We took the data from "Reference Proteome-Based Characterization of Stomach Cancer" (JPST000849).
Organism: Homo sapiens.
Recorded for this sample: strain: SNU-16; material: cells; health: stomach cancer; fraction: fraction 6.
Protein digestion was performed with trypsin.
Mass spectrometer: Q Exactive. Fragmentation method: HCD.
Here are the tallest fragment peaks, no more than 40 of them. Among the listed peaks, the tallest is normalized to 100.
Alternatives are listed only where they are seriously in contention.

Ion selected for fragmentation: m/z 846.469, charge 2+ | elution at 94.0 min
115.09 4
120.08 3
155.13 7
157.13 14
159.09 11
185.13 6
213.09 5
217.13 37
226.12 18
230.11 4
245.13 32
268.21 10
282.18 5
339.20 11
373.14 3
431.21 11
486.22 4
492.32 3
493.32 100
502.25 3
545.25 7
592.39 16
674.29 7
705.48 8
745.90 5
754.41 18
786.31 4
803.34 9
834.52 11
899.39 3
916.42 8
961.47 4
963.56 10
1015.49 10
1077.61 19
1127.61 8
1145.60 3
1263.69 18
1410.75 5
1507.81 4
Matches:
  ALPFWNEEIVPQIK[+8.0142] | 99%
Modifications: a heavy SILAC label on K14; Formula: C75[13C]6H122N16[15N]2O21; Calculated mass: 1690.9174 Da; Observed mass: 1690.923 Da
Peak identities: 120.08 -> imm(F), 155.13 -> y1, 157.13 -> a2, 159.09 -> imm(W), 185.13 -> b2, 217.13 -> int PF-28, 226.12 -> int PQ, 245.13 -> int PF, 268.21 -> y2, 282.18 -> b3, 339.20 -> int PQI, 373.14 -> int NEE, 431.21 -> int PFW, 486.22 -> int NEEI, 493.32 -> y4, 545.25 -> int PFWN, 592.39 -> y5, 674.29 -> int PFWNE, 705.48 -> y6, 745.90 -> y12-17^2+, 754.41 -> y12^2+, 803.34 -> int PFWNEE, 834.52 -> y7, 963.56 -> y8, 1077.61 -> y9, 1263.69 -> y10, 1410.75 -> y11, 1507.81 -> y12